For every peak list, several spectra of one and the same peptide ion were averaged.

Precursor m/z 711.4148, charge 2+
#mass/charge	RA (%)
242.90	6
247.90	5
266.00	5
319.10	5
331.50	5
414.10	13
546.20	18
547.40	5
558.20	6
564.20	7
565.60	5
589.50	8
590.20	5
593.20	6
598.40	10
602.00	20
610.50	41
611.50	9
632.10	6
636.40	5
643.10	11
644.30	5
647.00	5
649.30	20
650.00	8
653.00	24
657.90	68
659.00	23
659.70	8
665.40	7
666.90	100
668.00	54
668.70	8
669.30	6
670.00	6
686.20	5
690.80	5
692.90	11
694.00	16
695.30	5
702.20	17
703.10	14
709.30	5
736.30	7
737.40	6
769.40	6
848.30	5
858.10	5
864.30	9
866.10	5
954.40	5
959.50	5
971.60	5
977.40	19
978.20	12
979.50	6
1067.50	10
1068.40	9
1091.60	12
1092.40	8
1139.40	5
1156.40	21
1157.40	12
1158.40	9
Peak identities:
b12++	666.90
b12-H2O++	657.90
b11++	610.50
y11	1156.40
b9	977.40
b5-H2O	546.20
precursor-H2O++	702.20
y11 13C	1157.40
b10	1091.60
y12++	643.10
y10-H2O	1067.50
b8	864.30
b10 13C	1092.40
b7	736.30
b6	665.40
b5	564.20
y6-NH3	669.30
y5	558.20
y9	971.60
b2-H2O	247.90
y9-NH3	954.40
b3-H2O	319.10
y6	686.20
b9-H2O	959.50
b2	266.00
Proposed peptide: HKANLTAQINKLA
Certainty: secure
Alternative assignments: n/a
Calculated monoisotopic mass: 1420.8150 Da
Share of listed intensity explained: 52%
Taxon: Escherichia coli
Order not shown by the fragments: A3-N4

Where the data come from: The sample originates from Escherichia coli. Dissociation method: CID. The fragment scans are low resolution (about ±0.5 m/z).